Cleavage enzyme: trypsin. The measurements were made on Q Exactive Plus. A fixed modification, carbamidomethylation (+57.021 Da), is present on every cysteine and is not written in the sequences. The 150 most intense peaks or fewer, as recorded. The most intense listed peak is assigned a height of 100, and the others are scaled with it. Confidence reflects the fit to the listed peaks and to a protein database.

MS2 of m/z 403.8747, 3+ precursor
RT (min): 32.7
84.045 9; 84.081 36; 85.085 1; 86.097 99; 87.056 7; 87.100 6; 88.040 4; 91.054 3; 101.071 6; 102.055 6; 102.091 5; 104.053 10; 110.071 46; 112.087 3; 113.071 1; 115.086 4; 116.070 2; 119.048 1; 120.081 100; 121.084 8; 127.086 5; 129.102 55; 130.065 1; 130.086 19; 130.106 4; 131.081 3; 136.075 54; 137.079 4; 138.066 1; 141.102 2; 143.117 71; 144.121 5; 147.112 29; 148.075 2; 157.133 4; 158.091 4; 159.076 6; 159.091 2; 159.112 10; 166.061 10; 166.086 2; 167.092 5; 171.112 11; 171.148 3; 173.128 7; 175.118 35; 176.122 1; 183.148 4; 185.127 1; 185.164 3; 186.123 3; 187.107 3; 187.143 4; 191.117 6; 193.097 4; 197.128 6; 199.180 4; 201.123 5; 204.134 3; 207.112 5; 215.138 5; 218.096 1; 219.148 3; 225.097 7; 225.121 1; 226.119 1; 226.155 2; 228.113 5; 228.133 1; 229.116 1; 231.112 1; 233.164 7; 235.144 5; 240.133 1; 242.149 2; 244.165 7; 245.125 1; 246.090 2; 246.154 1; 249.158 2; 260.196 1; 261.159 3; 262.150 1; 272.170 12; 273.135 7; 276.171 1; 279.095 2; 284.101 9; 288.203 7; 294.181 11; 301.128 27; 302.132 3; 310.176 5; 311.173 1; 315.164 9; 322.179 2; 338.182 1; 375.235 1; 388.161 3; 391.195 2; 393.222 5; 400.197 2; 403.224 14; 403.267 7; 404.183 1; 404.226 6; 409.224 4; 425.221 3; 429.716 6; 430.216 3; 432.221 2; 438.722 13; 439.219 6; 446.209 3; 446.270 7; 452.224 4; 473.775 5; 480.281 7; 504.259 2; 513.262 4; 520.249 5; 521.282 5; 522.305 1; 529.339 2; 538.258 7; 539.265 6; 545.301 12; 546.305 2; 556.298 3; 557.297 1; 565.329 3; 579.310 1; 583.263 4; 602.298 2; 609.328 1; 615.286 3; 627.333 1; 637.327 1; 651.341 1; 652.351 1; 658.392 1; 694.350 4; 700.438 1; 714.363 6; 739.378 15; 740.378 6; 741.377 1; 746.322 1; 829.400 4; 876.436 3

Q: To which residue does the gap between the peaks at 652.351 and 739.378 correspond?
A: Gap 87.027: serine (S), residue mass 87.032.

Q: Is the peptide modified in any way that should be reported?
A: No, nothing to report.

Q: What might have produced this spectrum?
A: AVYHSLNMFK, 99%

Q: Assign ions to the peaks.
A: [(120.081, "immonium F"), (86.097, "immonium L/I"), (143.117, "a_2"), (129.102, "y_1-H2O"), (136.075, "immonium Y"), (110.071, "immonium H"), (84.081, "immonium K-NH3"), (147.112, "y_1"), (301.128, "internal-YH"), (130.086, "y_1-NH3"), (739.378, "y_6"), (438.722, "y_7^2"), (294.181, "y_2"), (171.112, "b_2"), (104.053, "immonium M"), (315.164, "internal-SLN"), (121.084, "immonium F isotope"), (273.135, "internal-YH-CO"), (87.056, "immonium N"), (225.097, "internal-HS"), (87.100, "immonium L/I isotope"), (429.716, "y_7-H2O^2"), (439.219, "y_7^2 isotope"), (740.378, "y_6 isotope"), (144.121, "a_2 isotope"), (520.249, "y_8^2"), (452.224, "internal-HSLN"), (137.079, "immonium Y isotope"), (130.106, "y_1-H2O isotope"), (430.216, "y_7-H2O^2 isotope"), (425.221, "y_3"), (876.436, "y_7"), (302.132, "internal-YH isotope"), (388.161, "internal-YHS"), (246.090, "internal-NM"), (400.197, "internal-VYH"), (652.351, "y_5"), (228.133, "internal-LN"), (741.377, "y_6 2nd isotope"), (218.096, "internal-NM-CO"), (85.085, "immonium K-NH3 isotope"), (276.171, "y_2-H2O")]
Likely interfering peptide: LSHAEILALSR (3+, m/z 403.90): y_1 175.118, b_2 201.123, y_2 262.150, b_3 338.182, y_3 375.235, y_4 446.270, b_5 538.258, b_6 651.341